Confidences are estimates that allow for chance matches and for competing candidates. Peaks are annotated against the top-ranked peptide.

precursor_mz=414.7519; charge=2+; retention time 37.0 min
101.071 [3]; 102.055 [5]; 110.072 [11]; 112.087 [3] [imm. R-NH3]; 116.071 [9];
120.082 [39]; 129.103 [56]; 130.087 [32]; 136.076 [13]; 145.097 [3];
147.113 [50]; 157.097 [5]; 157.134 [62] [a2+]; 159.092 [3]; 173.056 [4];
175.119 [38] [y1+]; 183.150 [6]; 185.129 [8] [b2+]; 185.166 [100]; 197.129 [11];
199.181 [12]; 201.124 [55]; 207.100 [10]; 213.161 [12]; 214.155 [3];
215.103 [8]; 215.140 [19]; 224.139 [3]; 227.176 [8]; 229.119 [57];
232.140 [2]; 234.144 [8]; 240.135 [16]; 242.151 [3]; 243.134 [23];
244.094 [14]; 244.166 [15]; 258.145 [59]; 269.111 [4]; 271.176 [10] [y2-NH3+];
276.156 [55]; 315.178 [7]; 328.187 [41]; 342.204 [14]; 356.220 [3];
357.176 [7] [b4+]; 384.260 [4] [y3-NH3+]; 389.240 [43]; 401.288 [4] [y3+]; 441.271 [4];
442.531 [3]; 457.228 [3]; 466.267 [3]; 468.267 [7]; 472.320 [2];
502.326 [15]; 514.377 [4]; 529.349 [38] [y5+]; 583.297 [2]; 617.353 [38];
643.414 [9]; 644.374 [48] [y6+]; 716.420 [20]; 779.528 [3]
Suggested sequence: AIDGALIR, near certain
Molecular formula: C36H65N11O11 | Monoisotopic mass: 827.4865 Da | Precursor mass error: +3.3 ppm | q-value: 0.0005 | Source protein: HD domain-containing protein (FUT82_11320, A0A0B7GQB0) | Order taken from the database: A1-I2
Probable second peptide in the scan: IVDIIEK/2 at m/z 415.26, with y1+ 147.113, b2+ 213.161, y2+ 276.156, b3+ 328.187, y3+ 389.240, b4+ 441.271, y4+ 502.326, y5+ 617.353, y6+ 716.420

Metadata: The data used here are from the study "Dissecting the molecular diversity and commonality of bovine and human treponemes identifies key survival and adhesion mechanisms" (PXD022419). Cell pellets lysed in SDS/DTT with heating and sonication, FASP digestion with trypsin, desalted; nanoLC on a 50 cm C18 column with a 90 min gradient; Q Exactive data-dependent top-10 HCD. Sample conditions: material: cell pellet. The digestion used trypsin. Instrument for these spectra: Q Exactive.